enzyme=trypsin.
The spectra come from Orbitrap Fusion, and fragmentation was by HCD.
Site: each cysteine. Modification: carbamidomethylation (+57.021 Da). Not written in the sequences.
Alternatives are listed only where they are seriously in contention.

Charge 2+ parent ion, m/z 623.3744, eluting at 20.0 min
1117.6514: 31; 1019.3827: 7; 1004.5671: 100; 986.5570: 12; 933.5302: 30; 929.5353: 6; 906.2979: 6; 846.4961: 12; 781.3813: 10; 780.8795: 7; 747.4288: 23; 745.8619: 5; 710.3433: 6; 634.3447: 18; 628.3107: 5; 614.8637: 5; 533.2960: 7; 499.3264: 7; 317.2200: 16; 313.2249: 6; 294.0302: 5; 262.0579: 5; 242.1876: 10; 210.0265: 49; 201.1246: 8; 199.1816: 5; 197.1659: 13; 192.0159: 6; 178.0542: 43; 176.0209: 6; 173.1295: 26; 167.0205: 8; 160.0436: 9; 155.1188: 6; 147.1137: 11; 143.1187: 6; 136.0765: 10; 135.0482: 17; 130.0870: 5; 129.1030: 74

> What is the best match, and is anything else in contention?
KIASVITTDGIK
Probability correct: 0.99

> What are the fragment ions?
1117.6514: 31 y11; 1019.3827: 7 ?; 1004.5671: 100 y10; 986.5570: 12 b10; 933.5302: 30 y9; 929.5353: 6 b9; 906.2979: 6 ?; 846.4961: 12 y8; 781.3813: 10 ?; 780.8795: 7 ?; 747.4288: 23 y7; 745.8619: 5 ?; 710.3433: 6 ?; 634.3447: 18 y6; 628.3107: 5 ?; 614.8637: 5 p-NH3²⁺; 533.2960: 7 y5; 499.3264: 7 b5; 317.2200: 16 y3; 313.2249: 6 b3; 294.0302: 5 ?; 262.0579: 5 ?; 242.1876: 10 b2; 210.0265: 49 ?; 201.1246: 8 ?; 199.1816: 5 ?; 197.1659: 13 ?; 192.0159: 6 ?; 178.0542: 43 ?; 176.0209: 6 ?; 173.1295: 26 ?; 167.0205: 8 ?; 160.0436: 9 ?; 155.1188: 6 ?; 147.1137: 11 y1; 143.1187: 6 ?; 136.0765: 10 ?; 135.0482: 17 ?; 130.0870: 5 y1-NH3; 129.1030: 74 y1-H2O

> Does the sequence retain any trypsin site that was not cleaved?
The chain stayed uncut after K1, which makes 1.

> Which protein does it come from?
Putative phosphoglucomutase (pgm, A0A6G7GY81, Kuenenia stuttgartiensis), residues 484 to 495.

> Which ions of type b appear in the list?
b2, b3, b5, b9 and b10.